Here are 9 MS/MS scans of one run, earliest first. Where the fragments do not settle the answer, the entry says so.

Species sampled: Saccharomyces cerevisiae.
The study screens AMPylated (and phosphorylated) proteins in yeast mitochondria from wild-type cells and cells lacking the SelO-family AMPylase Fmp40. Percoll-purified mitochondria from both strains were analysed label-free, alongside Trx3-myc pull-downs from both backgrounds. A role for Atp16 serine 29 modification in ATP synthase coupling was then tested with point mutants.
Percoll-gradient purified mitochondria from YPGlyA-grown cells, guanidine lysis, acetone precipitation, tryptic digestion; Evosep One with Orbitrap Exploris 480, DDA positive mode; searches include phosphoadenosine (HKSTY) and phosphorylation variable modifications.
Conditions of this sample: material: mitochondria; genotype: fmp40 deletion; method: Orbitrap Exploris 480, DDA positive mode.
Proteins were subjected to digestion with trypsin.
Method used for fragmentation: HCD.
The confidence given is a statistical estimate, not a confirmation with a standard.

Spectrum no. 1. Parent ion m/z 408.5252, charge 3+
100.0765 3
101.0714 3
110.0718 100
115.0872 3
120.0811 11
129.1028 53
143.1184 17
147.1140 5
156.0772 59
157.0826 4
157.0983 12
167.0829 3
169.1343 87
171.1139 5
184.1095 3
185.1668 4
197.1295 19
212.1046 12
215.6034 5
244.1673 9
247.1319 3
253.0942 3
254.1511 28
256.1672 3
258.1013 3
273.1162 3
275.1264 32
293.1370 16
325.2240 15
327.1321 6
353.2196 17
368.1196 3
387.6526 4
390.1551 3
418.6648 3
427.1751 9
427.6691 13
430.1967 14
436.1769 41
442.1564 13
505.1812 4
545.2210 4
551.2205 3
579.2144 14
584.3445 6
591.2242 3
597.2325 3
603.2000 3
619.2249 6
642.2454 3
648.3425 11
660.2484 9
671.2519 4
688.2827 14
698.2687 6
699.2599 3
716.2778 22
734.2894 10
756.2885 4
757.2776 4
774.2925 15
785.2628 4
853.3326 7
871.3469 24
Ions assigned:
156.0772: y1+
293.1370: y2+
430.1967: y3+
215.6034: y3++
545.2210: y4+
273.1162: y4++
660.2484: y5+
774.2925: y6+
387.6526: y6++
871.3469: y7+
436.1769: y7++
197.1295: b2+
254.1511: b3+
353.2196: b4+
275.1264: y2-H2O+
642.2454: y5-H2O+
756.2885: y6-H2O+
853.3326: y7-H2O+
427.1751: y7-H2O++
169.1343: a2+
325.2240: a4+
129.1028: int(VG-CO)
157.0983: int(VG)
184.1095: int(PN-CO)
212.1046: int(PN)
253.0942: int(DH)
256.1672: int(VGV)
327.1321: int(PND)
368.1196: int(DDH)
390.1551: int(DHH)
442.1564: int(PNDD)
505.1812: int(DDHH)
579.2144: int(PNDDH)
716.2778: int(PNDDHH)
110.0718: immonium H
157.0826: y1+ M+1
Rank 1: PVGVPNDDHHH
Certainty: 99%
Mods: none
Elemental formula: C52H74N18O17
Calculated monoisotopic mass: 1222.5479 Da
Cleavages seen: 9 of 10
Protein: Cytochrome c oxidase subunit 4, mitochondrial (COX4, P04037)
Residues whose order the peaks leave open: P1-V2

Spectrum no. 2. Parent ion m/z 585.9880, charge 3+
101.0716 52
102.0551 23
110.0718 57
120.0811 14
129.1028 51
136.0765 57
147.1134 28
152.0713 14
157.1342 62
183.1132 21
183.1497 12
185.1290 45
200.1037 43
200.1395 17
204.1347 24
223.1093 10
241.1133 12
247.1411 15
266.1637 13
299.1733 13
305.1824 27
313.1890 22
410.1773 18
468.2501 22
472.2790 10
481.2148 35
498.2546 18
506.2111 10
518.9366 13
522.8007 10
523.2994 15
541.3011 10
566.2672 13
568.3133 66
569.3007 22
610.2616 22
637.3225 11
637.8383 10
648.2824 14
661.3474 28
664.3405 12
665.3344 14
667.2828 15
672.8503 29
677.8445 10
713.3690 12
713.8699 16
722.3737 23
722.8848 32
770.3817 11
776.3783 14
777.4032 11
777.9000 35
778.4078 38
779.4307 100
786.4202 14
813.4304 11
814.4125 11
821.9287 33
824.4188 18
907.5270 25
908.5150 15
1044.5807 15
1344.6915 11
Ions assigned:
147.1134: y1+
204.1347: y2+
305.1824: y3+
468.2501: y4+
569.3007: y5+
779.4307: y7+
907.5270: y8+
1044.5807: y9+
522.8007: y9++
637.3225: y11++
1344.6915: y12+
672.8503: y12++
722.3737: y13++
786.4202: y14++
821.9287: y15++
185.1290: b2+
313.1890: b3+
129.1028: y1-H2O+
664.3405: y12-NH3++
713.3690: y13-H2O++
713.8699: y13-NH3++
777.4032: y14-H2O++
777.9000: y14-NH3++
813.4304: y15-NH3++
157.1342: a2+
200.1037: int(AQ)
266.1637: int(HK)
299.1733: int(AQV)
101.0716: immonium Q
110.0718: immonium H
136.0765: immonium Y
778.4078: y14-NH3++ M+1
Rank 1: IAQVANN[Deamidated]HKPLTYTGK
Certainty: 50%
Other possibilities: IAQVAN[Deamidated]NHKPLTYTGK, probability 50%
Protein: Small ribosomal subunit protein bS1m (MRP51, Q02950)

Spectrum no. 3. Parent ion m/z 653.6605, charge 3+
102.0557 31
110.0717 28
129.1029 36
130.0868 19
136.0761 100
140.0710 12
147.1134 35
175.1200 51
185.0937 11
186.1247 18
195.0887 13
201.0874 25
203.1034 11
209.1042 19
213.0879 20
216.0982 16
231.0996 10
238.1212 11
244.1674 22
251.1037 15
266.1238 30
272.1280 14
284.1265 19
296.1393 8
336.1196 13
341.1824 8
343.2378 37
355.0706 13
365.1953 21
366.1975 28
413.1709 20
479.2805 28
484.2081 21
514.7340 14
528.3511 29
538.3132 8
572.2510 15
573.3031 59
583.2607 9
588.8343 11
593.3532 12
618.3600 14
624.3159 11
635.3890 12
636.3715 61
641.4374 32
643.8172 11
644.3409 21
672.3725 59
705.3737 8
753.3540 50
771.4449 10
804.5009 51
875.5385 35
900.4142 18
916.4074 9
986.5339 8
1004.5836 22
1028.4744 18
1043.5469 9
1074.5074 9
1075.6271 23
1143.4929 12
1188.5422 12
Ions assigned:
147.1134: y1+
244.1674: y2+
573.3031: y6+
672.3725: y7+
771.4449: y8+
986.5339: y10+
1043.5469: y11+
209.1042: b2+
296.1393: b3+
624.3159: b6+
753.3540: b7+
916.4074: b8+
1074.5074: b10+
1188.5422: b11+
129.1029: y1-H2O+
130.0868: y1-NH3+
341.1824: y3-NH3+
216.0982: int(GGT)
102.0557: immonium E
110.0717: immonium H
136.0761: immonium Y
Rank 1: HASISQEYGTNVVGGTNPK
Certainty: 99%
Mods: none
Elemental formula: C83H131N25O30
Calculated monoisotopic mass: 1957.9494 Da
Cleavages seen: 12 of 18
Protein: Succinate--CoA ligase [ADP-forming] subunit alpha, mitochondrial (LSC1, P53598)
Residues whose order the peaks leave open: H1-A2, I4-Q6, G14-N17

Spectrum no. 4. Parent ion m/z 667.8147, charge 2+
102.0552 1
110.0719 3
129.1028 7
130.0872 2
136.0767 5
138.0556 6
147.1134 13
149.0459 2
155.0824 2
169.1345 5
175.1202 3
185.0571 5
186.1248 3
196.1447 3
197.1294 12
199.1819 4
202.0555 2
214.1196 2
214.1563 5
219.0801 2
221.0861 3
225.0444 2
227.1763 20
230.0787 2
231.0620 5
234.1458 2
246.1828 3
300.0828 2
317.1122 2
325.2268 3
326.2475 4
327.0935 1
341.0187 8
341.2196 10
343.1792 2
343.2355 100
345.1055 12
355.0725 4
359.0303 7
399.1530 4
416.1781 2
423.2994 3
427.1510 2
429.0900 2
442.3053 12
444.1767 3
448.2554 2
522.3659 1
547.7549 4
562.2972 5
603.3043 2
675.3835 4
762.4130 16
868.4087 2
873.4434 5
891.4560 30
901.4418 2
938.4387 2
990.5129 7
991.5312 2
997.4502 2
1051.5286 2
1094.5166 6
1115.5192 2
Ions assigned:
175.1202: y1+
448.2554: y4+
562.2972: y5+
675.3835: y6+
762.4130: y7+
891.4560: y8+
231.0620: b2+
345.1055: b3+
444.1767: b4+
873.4434: y8-H2O+
327.0935: b3-H2O+
427.1510: b4-NH3+
317.1122: a3+
416.1781: a4+
102.0552: immonium E
Rank 1: N[Deamidated]DNVESLNSSVR
Certainty: 75%
Other possibilities: NDN[Deamidated]VESLNSSVR, probability 20%
Protein: Large ribosomal subunit protein mL43 (MRPL51, Q06090)

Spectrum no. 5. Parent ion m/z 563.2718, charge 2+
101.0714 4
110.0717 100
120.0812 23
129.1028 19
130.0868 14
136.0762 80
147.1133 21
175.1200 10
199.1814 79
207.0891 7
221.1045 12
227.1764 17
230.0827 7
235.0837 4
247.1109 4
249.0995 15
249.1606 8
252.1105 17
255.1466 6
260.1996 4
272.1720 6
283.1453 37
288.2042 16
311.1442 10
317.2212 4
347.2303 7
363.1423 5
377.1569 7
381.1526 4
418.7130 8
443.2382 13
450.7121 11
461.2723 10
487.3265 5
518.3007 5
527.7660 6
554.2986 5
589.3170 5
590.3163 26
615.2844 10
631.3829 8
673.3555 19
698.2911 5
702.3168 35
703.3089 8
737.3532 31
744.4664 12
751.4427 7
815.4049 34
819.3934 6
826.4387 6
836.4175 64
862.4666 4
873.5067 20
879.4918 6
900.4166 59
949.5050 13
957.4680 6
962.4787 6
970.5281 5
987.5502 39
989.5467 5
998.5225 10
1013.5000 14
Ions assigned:
175.1200: y1+
272.1720: y2+
443.2382: y4+
615.2844: y6+
702.3168: y7+
815.4049: y8+
962.4787: y9+
311.1442: b2+
255.1466: y2-NH3+
283.1453: a2+
120.0812: immonium F
136.0762: immonium Y
Rank 1: YFLSGN[Deamidated]GNPR
Certainty: 98%
Mods: deamidation on N6
Elemental formula: C50H72N14O16
Calculated monoisotopic mass: 1124.5251 Da
Cleavages seen: 7 of 9
Protein: Small ribosomal subunit protein mS29 (RSM23, Q01163)
Residues whose order the peaks leave open: G5-N6, G7-N8

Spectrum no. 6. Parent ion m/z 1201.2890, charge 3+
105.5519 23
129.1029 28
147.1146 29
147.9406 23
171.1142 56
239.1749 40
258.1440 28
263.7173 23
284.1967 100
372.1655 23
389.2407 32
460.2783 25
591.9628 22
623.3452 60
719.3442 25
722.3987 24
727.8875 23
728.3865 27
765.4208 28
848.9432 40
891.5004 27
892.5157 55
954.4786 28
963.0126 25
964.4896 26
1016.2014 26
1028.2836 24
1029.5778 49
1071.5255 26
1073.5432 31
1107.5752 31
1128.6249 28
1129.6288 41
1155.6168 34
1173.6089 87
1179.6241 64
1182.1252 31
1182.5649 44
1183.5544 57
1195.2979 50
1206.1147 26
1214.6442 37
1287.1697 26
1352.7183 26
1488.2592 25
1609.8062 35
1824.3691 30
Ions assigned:
147.1146: y1+
389.2407: y3+
460.2783: y4+
623.3452: y5+
722.3987: y6+
892.5157: y8+
1029.5778: y9+
1128.6249: y10+
1073.5432: y20++
171.1142: b2+
284.1967: b3+
1173.6089: b12+
727.8875: b15++
848.9432: b18++
129.1029: y1-H2O+
258.1440: y2-H2O+
728.3865: y13-NH3++
1129.6288: y10+ M+1
Rank 1: VALVGDAAHTTHPLAGQGLNM[Oxidation]GQTDVHGLVYALEK isolated at M+2
Certainty: 75%
Other possibilities: VALVGDAAHTTHPLAGQGLN[Deamidated]M[Oxidation]GQTDVHGLVYALEK isolated at M+1, probability 10%
Protein: Ubiquinone biosynthesis monooxygenase COQ6, mitochondrial (COQ6, P53318)

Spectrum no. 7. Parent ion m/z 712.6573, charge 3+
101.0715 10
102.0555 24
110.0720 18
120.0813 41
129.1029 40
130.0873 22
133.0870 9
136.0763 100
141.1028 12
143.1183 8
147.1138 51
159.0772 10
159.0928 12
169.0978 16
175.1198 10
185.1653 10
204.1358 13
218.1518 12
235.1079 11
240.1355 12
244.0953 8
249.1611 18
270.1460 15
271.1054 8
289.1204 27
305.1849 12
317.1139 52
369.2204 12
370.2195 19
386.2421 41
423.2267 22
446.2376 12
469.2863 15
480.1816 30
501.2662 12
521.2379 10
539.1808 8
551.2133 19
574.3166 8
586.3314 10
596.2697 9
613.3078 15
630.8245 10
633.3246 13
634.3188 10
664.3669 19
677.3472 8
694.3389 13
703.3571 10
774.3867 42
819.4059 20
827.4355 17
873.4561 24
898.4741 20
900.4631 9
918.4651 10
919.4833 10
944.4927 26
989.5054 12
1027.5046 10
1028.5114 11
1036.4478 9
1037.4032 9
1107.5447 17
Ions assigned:
147.1138: y1+
423.2267: y3+
664.3669: y5+
827.4355: y6+
898.4741: y7+
159.0772: b2+
521.2379: b5+
129.1029: y1-H2O+
130.0873: y1-NH3+
101.0715: immonium Q
102.0555: immonium E
120.0813: immonium F
136.0763: immonium Y
Rank 1: TGTNFGNDNDAEAYLQFEK isolated at M+2
Certainty: 85%
Mods: none
Elemental formula: C92H132N24O35
Calculated monoisotopic mass: 2132.9287 Da
Cleavages seen: 7 of 18
Protein: Sorting assembly machinery 50 kDa subunit (SAM50, P53969)
Residues whose order the peaks leave open: T1-G2, T3-F5, G6-E12, L15-Q16, F17-E18

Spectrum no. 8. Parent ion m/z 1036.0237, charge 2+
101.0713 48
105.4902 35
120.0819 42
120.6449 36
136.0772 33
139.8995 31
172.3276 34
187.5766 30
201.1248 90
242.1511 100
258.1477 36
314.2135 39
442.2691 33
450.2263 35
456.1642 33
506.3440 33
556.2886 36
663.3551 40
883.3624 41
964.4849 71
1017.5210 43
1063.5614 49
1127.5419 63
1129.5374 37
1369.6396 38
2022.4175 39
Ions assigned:
663.3551: y5+
964.4849: y8+
1127.5419: y9+
201.1248: b2+
314.2135: b3+
442.2691: b4+
258.1477: y2-NH3+
556.2886: b5-NH3+
242.1511: int(LQ)
101.0713: immonium Q
136.0772: immonium Y
Rank 1: SLLQMQELYETAM[Oxidation]QLQK isolated at M+1
Certainty: 90%
Mods: oxidation on M13
Elemental formula: C89H148N22O30S2
Calculated monoisotopic mass: 2069.0173 Da
Cleavages seen: 6 of 16
Protein: 3-methyl-2-oxobutanoate hydroxymethyltransferase (ECM31, P38122)
Residues whose order the peaks leave open: S1-L2, M5-L8, E10-A12, M13-K17

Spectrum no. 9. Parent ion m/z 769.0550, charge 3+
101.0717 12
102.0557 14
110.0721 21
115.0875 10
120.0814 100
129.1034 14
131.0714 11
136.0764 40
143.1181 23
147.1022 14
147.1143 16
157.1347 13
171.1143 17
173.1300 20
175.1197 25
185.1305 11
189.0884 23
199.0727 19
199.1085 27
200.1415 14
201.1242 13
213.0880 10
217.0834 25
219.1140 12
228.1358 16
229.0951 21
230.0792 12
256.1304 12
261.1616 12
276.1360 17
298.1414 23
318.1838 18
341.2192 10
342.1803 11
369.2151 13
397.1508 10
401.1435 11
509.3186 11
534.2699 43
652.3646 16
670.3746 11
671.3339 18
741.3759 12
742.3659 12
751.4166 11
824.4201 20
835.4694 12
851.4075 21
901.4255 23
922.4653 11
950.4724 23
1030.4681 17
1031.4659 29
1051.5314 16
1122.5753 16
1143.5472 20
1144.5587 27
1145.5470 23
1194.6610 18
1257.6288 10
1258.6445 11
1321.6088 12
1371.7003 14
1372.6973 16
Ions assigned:
175.1197: y1+
219.1140: y3++
534.2699: y4+
671.3339: y5+
901.4255: y7+
1030.4681: y8+
1143.5472: y9+
217.0834: b2+
199.0727: b2-H2O+
298.1414: b3-H2O+
189.0884: a2+
341.2192: int(NLL)
342.1803: int(NNI)
101.0717: immonium Q
102.0557: immonium E
110.0721: immonium H
120.0814: immonium F
1031.4659: y8+ M+1
1144.5587: y9+ M+1
Rank 1: DTVNNIFQNLLETEHPFDR isolated at M+3
Certainty: 80%